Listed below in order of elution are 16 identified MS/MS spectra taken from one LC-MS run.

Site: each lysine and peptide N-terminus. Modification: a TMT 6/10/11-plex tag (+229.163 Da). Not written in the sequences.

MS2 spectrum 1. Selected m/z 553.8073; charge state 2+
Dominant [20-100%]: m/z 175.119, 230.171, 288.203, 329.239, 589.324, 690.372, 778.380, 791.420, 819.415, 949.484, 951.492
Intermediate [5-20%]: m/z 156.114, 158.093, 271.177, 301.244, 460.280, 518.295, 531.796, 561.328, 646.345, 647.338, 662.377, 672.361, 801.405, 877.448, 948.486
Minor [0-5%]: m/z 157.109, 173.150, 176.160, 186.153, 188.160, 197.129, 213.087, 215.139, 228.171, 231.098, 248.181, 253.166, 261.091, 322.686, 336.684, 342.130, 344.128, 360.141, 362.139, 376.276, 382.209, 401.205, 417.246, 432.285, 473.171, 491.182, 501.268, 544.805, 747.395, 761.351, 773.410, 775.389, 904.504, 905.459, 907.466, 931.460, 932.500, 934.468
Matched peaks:
- y1 +R, 175.119
- y2 +I, 288.203
- y3 +E, 417.246
- y4 +T, 518.295
- y5 +E, 647.338
- y6 +M, 778.380
- b1 +V, 329.239
- b2 +M, 460.280
- b3 +E, 589.324
- b4 +T, 690.372
- b5 +E, 819.415
- b6 +I, 932.500
- y1-18, 157.109
- y1-17, 158.093
- y2-17, 271.177
- y4-17, 501.268
- y6-17, 761.351
- b4-18, 672.361
- b5-18, 801.405
- a1, 301.244
- a2, 432.285
- a3, 561.328
- a4, 662.377
- a5, 791.420
- a6, 904.504
- prec-18^2+, 544.805
- internal-ET-18, 213.087
- internal-ET, 231.098
- internal-ME, 261.091
- internal-ETE-18, 342.130
- internal-MET-18, 344.128
- internal-ETE, 360.141
- internal-MET, 362.139
- internal-METE, 491.182
- whole tag, 230.171
Best match: VMETEIR
Confidence: almost certain, 99%
Taxon: Drosophila melanogaster

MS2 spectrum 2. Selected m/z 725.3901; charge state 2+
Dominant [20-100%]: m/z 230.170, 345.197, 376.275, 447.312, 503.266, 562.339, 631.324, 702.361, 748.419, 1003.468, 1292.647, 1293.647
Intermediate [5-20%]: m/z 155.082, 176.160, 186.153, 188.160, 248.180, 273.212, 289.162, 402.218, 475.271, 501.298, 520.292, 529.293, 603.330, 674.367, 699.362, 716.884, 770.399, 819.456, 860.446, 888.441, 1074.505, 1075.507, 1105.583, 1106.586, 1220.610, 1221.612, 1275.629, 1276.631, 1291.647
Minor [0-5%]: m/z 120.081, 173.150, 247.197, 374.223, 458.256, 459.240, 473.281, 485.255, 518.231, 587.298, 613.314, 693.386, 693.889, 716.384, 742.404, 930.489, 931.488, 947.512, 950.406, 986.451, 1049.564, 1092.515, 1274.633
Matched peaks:
- y1 +K, 376.275
- y2 +A, 447.312
- y3 +D, 562.339
- y4 +W, 748.419
- y5 +A, 819.456
- y6 +Q, 947.512
- y8 +GT, 1105.583
- b1 +D, 345.197
- b2 +G, 402.218
- b3 +T, 503.266
- b4 +Q, 631.324
- b5 +A, 702.361
- b6 +W, 888.441
- b7 +D, 1003.468
- b8 +A, 1074.505
- y6-17, 930.489
- b3-18, 485.255
- b4-18, 613.314
- a2, 374.223
- a3, 475.271
- a4, 603.330
- a5, 674.367
- a6, 860.446
- prec-18^2+, 716.384
- prec-17^2+, 716.884
- whole tag, 230.170
- b8 isotope, 1075.507
- y8 isotope, 1106.586
Best match: DGTQAWDAK
Confidence: almost certain, 99%
Taxon: Drosophila melanogaster

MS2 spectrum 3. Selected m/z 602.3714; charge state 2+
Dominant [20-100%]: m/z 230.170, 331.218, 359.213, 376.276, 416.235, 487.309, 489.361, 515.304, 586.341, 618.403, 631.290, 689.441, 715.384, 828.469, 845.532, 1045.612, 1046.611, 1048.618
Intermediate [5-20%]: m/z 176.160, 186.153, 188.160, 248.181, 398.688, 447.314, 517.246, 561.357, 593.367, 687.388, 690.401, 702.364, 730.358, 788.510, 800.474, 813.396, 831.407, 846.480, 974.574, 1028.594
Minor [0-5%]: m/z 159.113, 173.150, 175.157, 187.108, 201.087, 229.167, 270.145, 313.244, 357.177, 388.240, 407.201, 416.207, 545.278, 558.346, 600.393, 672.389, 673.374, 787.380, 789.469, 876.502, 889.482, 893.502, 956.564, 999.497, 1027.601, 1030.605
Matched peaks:
- y1 +K, 376.276
- y2 +L, 489.361
- y3 +E, 618.403
- y4 +A, 689.441
- y5 +V, 788.510
- y6 +G, 845.532
- b1 +E, 359.213
- b2 +G, 416.235
- b3 +V, 515.304
- b4 +A, 586.341
- b5 +E, 715.384
- b6 +L, 828.469
- y3-18, 600.393
- a1, 331.218
- a2, 388.240
- a3, 487.309
- a4, 558.346
- a5, 687.388
- a6, 800.474
- prec-18^2+, 593.367
- internal-AE, 201.087
- internal-GVAE, 357.177
- whole tag, 230.170
Best match: EGVAELK
Confidence: almost certain, 99%
Taxon: Drosophila melanogaster

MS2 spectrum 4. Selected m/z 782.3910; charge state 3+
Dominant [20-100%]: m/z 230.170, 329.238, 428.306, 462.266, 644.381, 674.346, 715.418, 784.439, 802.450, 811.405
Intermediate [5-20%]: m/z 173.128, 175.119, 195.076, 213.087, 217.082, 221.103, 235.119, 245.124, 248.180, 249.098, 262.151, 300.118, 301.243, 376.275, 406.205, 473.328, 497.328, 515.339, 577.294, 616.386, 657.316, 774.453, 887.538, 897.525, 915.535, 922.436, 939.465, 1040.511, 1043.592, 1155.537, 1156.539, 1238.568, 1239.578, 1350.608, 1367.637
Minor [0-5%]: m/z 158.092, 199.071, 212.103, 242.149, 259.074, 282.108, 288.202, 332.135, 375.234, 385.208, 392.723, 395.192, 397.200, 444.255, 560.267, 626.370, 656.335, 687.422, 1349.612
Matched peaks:
- y1 +R, 175.119
- y2 +S, 262.151
- y3 +I, 375.234
- y4 +S, 462.266
- y5 +D, 577.294
- y6 +P, 674.346
- y7 +H, 811.405
- y7^2+, 406.205
- y8 +Q, 939.465
- y9 +T, 1040.511
- y10 +D, 1155.537
- b1 +V, 329.238
- b2 +V, 428.306
- b3 +S, 515.339
- b4 +E, 644.381
- b5 +A, 715.418
- b6 +S, 802.450
- b7 +I, 915.535
- b8 +Q, 1043.592
- y1-17, 158.092
- y2-17, 245.124
- y4-18, 444.255
- y5-17, 560.267
- y6-18, 656.335
- y6-17, 657.316
- y7-18^2+, 397.200
- y8-17, 922.436
- y11-64, 1238.568
- b3-18, 497.328
- b4-18, 626.370
- b6-18, 784.439
- b7-18, 897.525
- a1, 301.243
- a4, 616.386
- a5, 687.422
- a6, 774.453
- a7, 887.538
- internal-SE-18, 199.071
- internal-PD, 213.087
- internal-SE, 217.082
- internal-HP, 235.119
- internal-IQ, 242.149
- internal-PDS-18, 282.108
- internal-PDS, 300.118
- whole tag, 230.170
- y10 isotope, 1156.539
Best match: VVSEASIQM[Oxidation]DTQHPDSISR
Confidence: almost certain, 99%
Taxon: Drosophila melanogaster

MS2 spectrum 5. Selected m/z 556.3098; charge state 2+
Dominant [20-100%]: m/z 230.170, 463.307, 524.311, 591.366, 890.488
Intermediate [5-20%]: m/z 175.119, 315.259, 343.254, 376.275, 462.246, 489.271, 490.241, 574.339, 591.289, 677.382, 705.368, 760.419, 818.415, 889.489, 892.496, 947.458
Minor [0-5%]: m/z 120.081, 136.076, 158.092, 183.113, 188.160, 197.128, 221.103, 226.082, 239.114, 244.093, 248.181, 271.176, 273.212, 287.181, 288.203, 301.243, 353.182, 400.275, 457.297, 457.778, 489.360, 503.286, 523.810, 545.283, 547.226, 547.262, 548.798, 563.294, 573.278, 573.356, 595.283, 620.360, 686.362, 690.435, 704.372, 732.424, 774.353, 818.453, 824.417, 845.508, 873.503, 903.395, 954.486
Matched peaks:
- y1 +R, 175.119
- y2 +L, 288.203
- b1 +L, 343.254
- b2 +G, 400.275
- b3 +G, 457.297
- b4 +Y, 620.360
- b5 +G, 677.382
- b6 +M[Oxidation], 824.417
- y1-17, 158.092
- y2-17, 271.176
- y7-64, 705.368
- b6-64, 760.419
- b7-64, 873.503
- a1, 315.259
- prec-64^2+, 524.311
- imm(Y), 136.076
- whole tag, 230.170
Best match: LGGYGM[Oxidation]LR
Confidence: highly likely, 90%

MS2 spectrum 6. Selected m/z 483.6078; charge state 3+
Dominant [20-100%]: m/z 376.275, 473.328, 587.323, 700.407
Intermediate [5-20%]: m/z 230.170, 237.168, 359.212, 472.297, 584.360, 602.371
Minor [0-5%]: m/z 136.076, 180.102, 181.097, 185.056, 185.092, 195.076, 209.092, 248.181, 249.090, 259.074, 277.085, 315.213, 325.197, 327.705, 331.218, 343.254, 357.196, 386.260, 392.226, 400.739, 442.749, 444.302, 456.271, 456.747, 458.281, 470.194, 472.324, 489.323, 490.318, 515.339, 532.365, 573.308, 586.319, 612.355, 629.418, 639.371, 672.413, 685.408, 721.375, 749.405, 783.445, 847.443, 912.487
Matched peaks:
- y1 +K, 376.275
- y2 +P, 473.328
- y2^2+, 237.168
- y3 +E, 602.371
- y4 +M[Oxidation], 749.405
- b1 +E, 359.212
- b2 +L, 472.297
- b3 +D, 587.323
- b4 +I, 700.407
- b5 +M[Oxidation], 847.443
- y3-18, 584.360
- y4-64, 685.408
- b5-64, 783.445
- b6-64, 912.487
- a1, 331.218
- a2, 444.302
- a4, 672.413
- internal-M[Oxidation]E-28, 249.090
- internal-M[Oxidation]E-18, 259.074
- internal-M[Oxidation]E, 277.085
- whole tag, 230.170
Best match: ELDIM[Oxidation]EPK
Confidence: almost certain, 99%
Taxon: Drosophila melanogaster

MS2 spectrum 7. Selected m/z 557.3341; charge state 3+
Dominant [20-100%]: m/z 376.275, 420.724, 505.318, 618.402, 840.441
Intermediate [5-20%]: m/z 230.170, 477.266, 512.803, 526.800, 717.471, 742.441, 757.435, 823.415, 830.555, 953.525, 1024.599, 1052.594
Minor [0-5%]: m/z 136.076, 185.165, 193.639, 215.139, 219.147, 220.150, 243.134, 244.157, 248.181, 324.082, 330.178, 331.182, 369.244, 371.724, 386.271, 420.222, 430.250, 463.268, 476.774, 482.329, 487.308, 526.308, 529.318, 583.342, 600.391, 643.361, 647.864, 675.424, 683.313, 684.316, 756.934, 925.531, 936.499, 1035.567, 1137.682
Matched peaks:
- y1 +K, 376.275
- y2 +E, 505.318
- y3 +L, 618.402
- b1 +R, 386.271
- b1^2+, 193.639
- b3 +IT, 600.391
- b6 +WHE, 1052.594
- b6^2+, 526.800
- b7^2+ +L, 583.342
- b8^2+ +E, 647.864
- y2-18, 487.308
- y2-18^2+, 244.157
- b2-17, 482.329
- b6-17, 1035.567
- whole tag, 230.170
Best match: RITWHELEK
Confidence: highly likely, 90%

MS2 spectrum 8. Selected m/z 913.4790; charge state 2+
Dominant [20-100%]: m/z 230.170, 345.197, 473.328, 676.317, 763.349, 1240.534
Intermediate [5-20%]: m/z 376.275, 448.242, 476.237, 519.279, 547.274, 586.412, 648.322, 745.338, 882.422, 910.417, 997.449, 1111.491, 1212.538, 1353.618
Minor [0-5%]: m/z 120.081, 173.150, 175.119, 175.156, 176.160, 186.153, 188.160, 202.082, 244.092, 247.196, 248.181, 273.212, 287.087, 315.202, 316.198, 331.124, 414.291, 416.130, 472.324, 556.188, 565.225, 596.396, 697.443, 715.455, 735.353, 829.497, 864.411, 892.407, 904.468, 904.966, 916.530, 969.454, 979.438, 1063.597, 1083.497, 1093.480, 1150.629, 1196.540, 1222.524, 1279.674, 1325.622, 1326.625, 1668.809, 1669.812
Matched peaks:
- y1 +K, 376.275
- y2 +P, 473.328
- y3 +I, 586.412
- y4 +E, 715.455
- y5 +N, 829.497
- y6 +S, 916.530
- y7 +F, 1063.597
- y8 +S, 1150.629
- y9 +E, 1279.674
- b1 +D, 345.197
- b2 +M, 476.237
- b3 +A, 547.274
- b4 +E, 676.317
- b5 +S, 763.349
- b6 +F, 910.417
- b7 +S, 997.449
- b8 +N, 1111.491
- b9 +E, 1240.534
- b10 +I, 1353.618
- y4-18, 697.443
- b5-18, 745.338
- b6-18, 892.407
- b7-18, 979.438
- b8-18, 1093.480
- b9-18, 1222.524
- a2, 448.242
- a3, 519.279
- a4, 648.322
- a5, 735.353
- a6, 882.422
- a7, 969.454
- a8, 1083.497
- a9, 1212.538
- a10, 1325.622
- prec-18^2+, 904.468
- prec-17^2+, 904.966
- internal-SN, 202.082
- internal-NE, 244.092
- internal-SNE, 331.124
- imm(F), 120.081
- whole tag, 230.170
- a10 isotope, 1326.625
Best match: DMAESFSNEIPK
Confidence: highly likely, 90%

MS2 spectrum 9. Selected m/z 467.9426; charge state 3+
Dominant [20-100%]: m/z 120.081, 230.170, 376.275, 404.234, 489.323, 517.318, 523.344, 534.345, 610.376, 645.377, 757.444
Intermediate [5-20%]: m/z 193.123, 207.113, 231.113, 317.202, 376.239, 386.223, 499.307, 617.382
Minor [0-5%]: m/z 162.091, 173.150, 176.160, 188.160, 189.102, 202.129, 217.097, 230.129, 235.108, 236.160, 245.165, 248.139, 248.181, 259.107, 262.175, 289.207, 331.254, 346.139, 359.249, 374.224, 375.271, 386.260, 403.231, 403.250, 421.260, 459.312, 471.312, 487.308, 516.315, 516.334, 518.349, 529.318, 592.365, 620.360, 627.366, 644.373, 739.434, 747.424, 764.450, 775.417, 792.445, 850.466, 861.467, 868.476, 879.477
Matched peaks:
- y1 +K, 376.275
- y2 +F, 523.344
- y2^2+, 262.175
- y3 +S, 610.376
- y4 +F, 757.444
- b1 +S, 317.202
- b2 +S, 404.234
- b3 +I, 517.318
- b4 +Q, 645.377
- b5 +F, 792.445
- b6 +S, 879.477
- y1-17, 359.249
- y3-18, 592.365
- y4-18, 739.434
- y5-17, 868.476
- b2-18, 386.223
- b3-18, 499.307
- b4-18, 627.366
- b5-17, 775.417
- b6-18, 861.467
- a1, 289.207
- a2, 376.239
- a3, 489.323
- a4, 617.382
- a5, 764.450
- internal-FS-28, 207.113
- internal-FS-18, 217.097
- internal-FS, 235.108
- imm(F), 120.081
- whole tag, 230.170
Best match: SSIQFSFK
Confidence: almost certain, 99%

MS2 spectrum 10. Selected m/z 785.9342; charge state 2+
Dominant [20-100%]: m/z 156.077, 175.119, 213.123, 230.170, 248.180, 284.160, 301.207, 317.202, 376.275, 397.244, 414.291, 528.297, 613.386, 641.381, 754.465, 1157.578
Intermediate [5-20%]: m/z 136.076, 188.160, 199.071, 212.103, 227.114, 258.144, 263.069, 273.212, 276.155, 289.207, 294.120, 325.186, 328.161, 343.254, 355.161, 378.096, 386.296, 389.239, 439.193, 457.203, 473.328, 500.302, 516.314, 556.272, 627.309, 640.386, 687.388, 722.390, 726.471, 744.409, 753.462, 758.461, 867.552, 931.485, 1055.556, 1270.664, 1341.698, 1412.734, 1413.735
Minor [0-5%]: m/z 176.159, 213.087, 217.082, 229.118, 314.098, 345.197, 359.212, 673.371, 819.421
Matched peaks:
- y1 +R, 175.119
- y4 +LLD, 516.314
- y8, 931.485
- y10 +PE, 1157.578
- y11 +L, 1270.664
- b1 +A, 301.207
- b2 +L, 414.291
- b4 +PE, 640.386
- b8, 1055.556
- a1, 273.212
- a2, 386.296
- whole tag, 230.170
Best match: ALPEQASELLDR
Confidence: highly likely, 90%
Taxon: Drosophila melanogaster

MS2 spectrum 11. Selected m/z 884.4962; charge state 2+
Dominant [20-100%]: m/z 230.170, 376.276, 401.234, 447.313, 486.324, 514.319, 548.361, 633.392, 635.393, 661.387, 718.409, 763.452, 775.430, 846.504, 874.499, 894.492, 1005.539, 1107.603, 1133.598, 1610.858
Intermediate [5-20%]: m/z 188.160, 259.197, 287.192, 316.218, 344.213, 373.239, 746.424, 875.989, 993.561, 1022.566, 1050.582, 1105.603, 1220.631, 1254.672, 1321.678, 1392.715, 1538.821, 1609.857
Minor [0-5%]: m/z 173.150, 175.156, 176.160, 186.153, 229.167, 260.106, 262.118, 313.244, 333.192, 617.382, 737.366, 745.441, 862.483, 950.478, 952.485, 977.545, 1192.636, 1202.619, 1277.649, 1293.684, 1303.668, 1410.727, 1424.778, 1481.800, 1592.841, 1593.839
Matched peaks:
- y1 +K, 376.276
- y2 +A, 447.313
- y3 +T, 548.361
- y4 +S, 635.393
- y5 +Q, 763.452
- y6 +M, 894.492
- y7 +V, 993.561
- y8 +G, 1050.582
- y9 +G, 1107.603
- y10 +F, 1254.672
- y12 +GL, 1424.778
- y13 +G, 1481.800
- b1 +G, 287.192
- b2 +G, 344.213
- b3 +G, 401.234
- b4 +L, 514.319
- b5 +F, 661.387
- b6 +G, 718.409
- b7 +G, 775.430
- b8 +V, 874.499
- b9 +M, 1005.539
- b10 +Q, 1133.598
- b11 +S, 1220.631
- b12 +T, 1321.678
- b13 +A, 1392.715
- y4-18, 617.382
- y5-18, 745.441
- y5-17, 746.424
- b11-18, 1202.619
- b12-18, 1303.668
- a1, 259.197
- a2, 316.218
- a3, 373.239
- a4, 486.324
- a5, 633.392
- a8, 846.504
- a9, 977.545
- a10, 1105.603
- a11, 1192.636
- a12, 1293.684
- prec-17^2+, 875.989
- internal-MQ, 260.106
- internal-FGG, 262.118
- whole tag, 230.170
Best match: GGGLFGGVMQSTAK
Confidence: almost certain, 99%
Taxon: Drosophila melanogaster

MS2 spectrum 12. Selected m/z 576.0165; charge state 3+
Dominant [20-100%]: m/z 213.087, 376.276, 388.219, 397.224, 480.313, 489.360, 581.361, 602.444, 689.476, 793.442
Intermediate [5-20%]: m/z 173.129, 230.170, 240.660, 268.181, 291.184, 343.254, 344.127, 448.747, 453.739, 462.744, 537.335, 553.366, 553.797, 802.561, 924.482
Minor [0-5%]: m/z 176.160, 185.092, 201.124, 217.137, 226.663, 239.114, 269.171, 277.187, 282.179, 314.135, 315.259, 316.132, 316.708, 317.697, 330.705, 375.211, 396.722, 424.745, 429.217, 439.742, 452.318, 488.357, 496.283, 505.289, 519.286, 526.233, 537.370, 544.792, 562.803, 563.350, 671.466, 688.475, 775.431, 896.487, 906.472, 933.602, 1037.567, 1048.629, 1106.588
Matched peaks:
- y1 +K, 376.276
- y2 +L, 489.360
- y3 +L, 602.444
- y4 +S, 689.476
- y5 +I, 802.561
- y6 +M, 933.602
- y7 +D, 1048.629
- b1 +L, 343.254
- b2 +H, 480.313
- b2^2+, 240.660
- b3 +T, 581.361
- b3^2+, 291.184
- b5 +PD, 793.442
- b5^2+, 397.224
- b6 +M, 924.482
- b6^2+, 462.744
- b7 +I, 1037.567
- b7^2+, 519.286
- b8^2+ +S, 562.803
- y4-18, 671.466
- b3-18, 563.350
- b3-18^2+, 282.179
- b4-18^2+, 330.705
- b5-18, 775.431
- b5-18^2+, 388.219
- b6-18, 906.472
- b6-18^2+, 453.739
- b8-18, 1106.588
- b8-18^2+, 553.797
- a1, 315.259
- a2, 452.318
- a3, 553.366
- a6, 896.487
- internal-IS-28, 173.129
- internal-PD-28, 185.092
- internal-IS, 201.124
- internal-PD, 213.087
- internal-HT, 239.114
- internal-TPD, 314.135
- internal-PDM, 344.127
- whole tag, 230.170
Best match: LHTPDMISLLK
Confidence: almost certain, 99%
Taxon: Drosophila melanogaster

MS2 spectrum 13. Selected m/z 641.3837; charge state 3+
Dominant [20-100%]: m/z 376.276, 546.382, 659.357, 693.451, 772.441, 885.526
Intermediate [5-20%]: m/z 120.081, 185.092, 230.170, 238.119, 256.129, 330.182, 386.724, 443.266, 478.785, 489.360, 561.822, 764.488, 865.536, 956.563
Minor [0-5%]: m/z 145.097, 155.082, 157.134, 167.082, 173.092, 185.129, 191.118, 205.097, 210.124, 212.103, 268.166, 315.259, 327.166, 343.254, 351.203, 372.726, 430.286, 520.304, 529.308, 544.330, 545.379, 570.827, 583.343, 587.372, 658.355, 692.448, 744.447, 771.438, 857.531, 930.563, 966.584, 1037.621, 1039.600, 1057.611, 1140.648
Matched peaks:
- y1 +K, 376.276
- y2 +L, 489.360
- y3 +G, 546.382
- y4 +F, 693.451
- y5 +A, 764.488
- y6 +T, 865.536
- y7 +T, 966.584
- y8 +A, 1037.621
- b1 +L, 343.254
- b2 +S, 430.286
- b3 +N, 544.330
- b4 +D, 659.357
- b5 +I, 772.441
- b6 +I, 885.526
- b7 +A, 956.563
- b8 +T, 1057.611
- b8-18, 1039.600
- b9-18, 1140.648
- a1, 315.259
- a5, 744.447
- a6, 857.531
- internal-AT-28, 145.097
- internal-AT-18, 155.082
- internal-IA-28, 157.134
- internal-AT, 173.092
- internal-IA, 185.129
- internal-FG, 205.097
- imm(F), 120.081
- whole tag, 230.170
Best match: LSNDIIATTAFGLK
Confidence: almost certain, 99%
Taxon: Drosophila melanogaster

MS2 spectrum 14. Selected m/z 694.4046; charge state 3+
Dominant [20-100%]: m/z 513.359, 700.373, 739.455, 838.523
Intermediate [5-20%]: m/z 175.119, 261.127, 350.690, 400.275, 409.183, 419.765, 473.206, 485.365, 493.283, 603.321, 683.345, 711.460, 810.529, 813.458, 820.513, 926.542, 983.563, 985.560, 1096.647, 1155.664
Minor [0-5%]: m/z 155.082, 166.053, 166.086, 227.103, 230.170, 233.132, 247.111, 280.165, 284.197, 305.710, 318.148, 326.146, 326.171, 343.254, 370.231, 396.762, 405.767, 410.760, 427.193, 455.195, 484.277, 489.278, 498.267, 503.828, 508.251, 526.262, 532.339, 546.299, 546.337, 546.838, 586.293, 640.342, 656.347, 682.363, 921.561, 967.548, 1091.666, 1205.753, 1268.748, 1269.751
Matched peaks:
- y1 +R, 175.119
- y5, 489.278
- y6 +G, 546.299
- y7 +G, 603.321
- y8 +P, 700.373
- y8^2+, 350.690
- y9 +L, 813.458
- y10 +L, 926.542
- y11 +G, 983.563
- y12 +L, 1096.647
- b1 +L, 343.254
- b2 +G, 400.275
- b3 +L, 513.359
- b5 +PE, 739.455
- b6 +V, 838.523
- b7 +M[Oxidation], 985.560
- b9 +LG, 1155.664
- b10 +L, 1268.748
- y7-17, 586.293
- y8-18, 682.363
- y8-17, 683.345
- b6-18, 820.513
- b7-64, 921.561
- b7-18, 967.548
- b9-64, 1091.666
- a3, 485.365
- a5, 711.460
- a6, 810.529
- internal-PG, 155.082
- internal-PE, 227.103
- internal-M[Oxidation]L-28, 233.132
- internal-VM[Oxidation], 247.111
- internal-M[Oxidation]L, 261.127
- internal-LGL, 284.197
- internal-M[Oxidation]LG, 318.148
- internal-PGGGG, 326.146
- internal-PEV, 326.171
- internal-PGGGGT, 427.193
- internal-PEVM[Oxidation], 473.206
- whole tag, 230.170
- b10 isotope, 1269.751
Best match: LGLPEVM[Oxidation]LGLLPGGGGTVR
Confidence: almost certain, 99%
Taxon: Drosophila melanogaster

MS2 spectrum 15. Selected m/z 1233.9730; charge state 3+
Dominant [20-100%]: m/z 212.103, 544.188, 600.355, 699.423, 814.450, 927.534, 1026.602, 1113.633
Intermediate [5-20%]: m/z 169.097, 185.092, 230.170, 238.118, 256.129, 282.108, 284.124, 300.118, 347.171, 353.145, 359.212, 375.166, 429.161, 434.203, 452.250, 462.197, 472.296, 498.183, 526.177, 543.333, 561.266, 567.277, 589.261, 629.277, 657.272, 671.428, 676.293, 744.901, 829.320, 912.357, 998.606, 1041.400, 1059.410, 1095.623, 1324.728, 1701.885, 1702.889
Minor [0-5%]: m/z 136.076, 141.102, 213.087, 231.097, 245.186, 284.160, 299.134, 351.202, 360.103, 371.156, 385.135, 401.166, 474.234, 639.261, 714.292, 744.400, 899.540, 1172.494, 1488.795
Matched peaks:
- y2 +II, 245.186
- b1 +E, 359.212
- b2 +L, 472.296
- b3 +A, 543.333
- b4 +G, 600.355
- b5 +V, 699.423
- b6 +D, 814.450
- b7 +L, 927.534
- b8 +V, 1026.602
- b9 +S, 1113.633
- b11 +PN, 1324.728
- b14 +YVD, 1701.885
- b9-18, 1095.623
- a5, 671.428
- a7, 899.540
- a8, 998.606
- internal-PA-28, 141.102
- internal-PA, 169.097
- internal-SP, 185.092
- internal-PN, 212.103
- internal-DP, 213.087
- internal-TE, 231.097
- internal-PAS-18, 238.118
- internal-PAS, 256.129
- internal-PSD-18, 282.108
- internal-DPA, 284.124
- internal-VSP, 284.160
- internal-SPN, 299.134
- internal-PSD, 300.118
- internal-DED, 360.103
- internal-DPAS, 371.156
- internal-PNY, 375.166
- internal-DLGD, 401.166
- internal-PSDE, 429.161
- internal-SPNY, 462.197
- internal-PNYV, 474.234
- internal-PSDED, 544.188
- internal-PNYVD, 589.261
- internal-PSDEDL, 657.272
- imm(Y), 136.076
- whole tag, 230.170
- b14 isotope, 1702.889
Best match: ELAGVDLVSPNYVDPASITLPSDEDLGDTEIII
Confidence: highly likely, 90%
Taxon: Drosophila melanogaster

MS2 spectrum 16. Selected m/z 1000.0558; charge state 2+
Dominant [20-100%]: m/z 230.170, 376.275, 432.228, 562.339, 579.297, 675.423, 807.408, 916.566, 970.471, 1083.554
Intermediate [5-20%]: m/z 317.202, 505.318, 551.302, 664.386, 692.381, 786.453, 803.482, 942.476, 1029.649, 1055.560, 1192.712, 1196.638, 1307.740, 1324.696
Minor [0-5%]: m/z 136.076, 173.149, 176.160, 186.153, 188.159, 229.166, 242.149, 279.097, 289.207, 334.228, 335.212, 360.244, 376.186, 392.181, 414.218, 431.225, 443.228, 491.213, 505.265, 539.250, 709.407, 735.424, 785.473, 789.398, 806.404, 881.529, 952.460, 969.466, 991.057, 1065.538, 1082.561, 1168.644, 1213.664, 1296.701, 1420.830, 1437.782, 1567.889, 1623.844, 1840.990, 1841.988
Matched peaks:
- y1 +K, 376.275
- y2 +E, 505.318
- y3 +G, 562.339
- y4 +L, 675.423
- y5 +Q, 803.482
- y6 +L, 916.566
- y7 +I, 1029.649
- y8 +Y, 1192.712
- y9 +D, 1307.740
- y10 +L, 1420.830
- y11 +F, 1567.889
- b1 +S, 317.202
- b2 +D, 432.228
- b3 +F, 579.297
- b4 +L, 692.381
- b5 +D, 807.408
- b6 +Y, 970.471
- b7 +I, 1083.554
- b8 +L, 1196.638
- b9 +Q, 1324.696
- b10 +L, 1437.782
- b12 +GE, 1623.844
- y5-18, 785.473
- y5-17, 786.453
- b2-18, 414.218
- b5-18, 789.398
- b6-18, 952.460
- b7-18, 1065.538
- a1, 289.207
- a3, 551.302
- a4, 664.386
- a6, 942.476
- a7, 1055.560
- a8, 1168.644
- a9, 1296.701
- prec-18^2+, 991.057
- internal-LQ, 242.149
- internal-DY, 279.097
- internal-DFL, 376.186
- internal-LDY, 392.181
- internal-DFLD, 491.213
- internal-LDYI, 505.265
- internal-FLDY, 539.250
- imm(Y), 136.076
- whole tag, 230.170
Best match: SDFLDYILQLGEK
Confidence: highly likely, 90%
Taxon: Drosophila melanogaster

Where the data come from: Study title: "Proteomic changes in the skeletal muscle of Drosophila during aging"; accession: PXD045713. This one is from Drosophila melanogaster. Sample conditions: run type: fraction series; strain: w1118; material: thorax (skeletal muscle), male; mixed conditions: age 1 week and 8 weeks; fraction: 9. The protease here was trypsin. Spectra were recorded on Orbitrap Fusion using HCD fragmentation.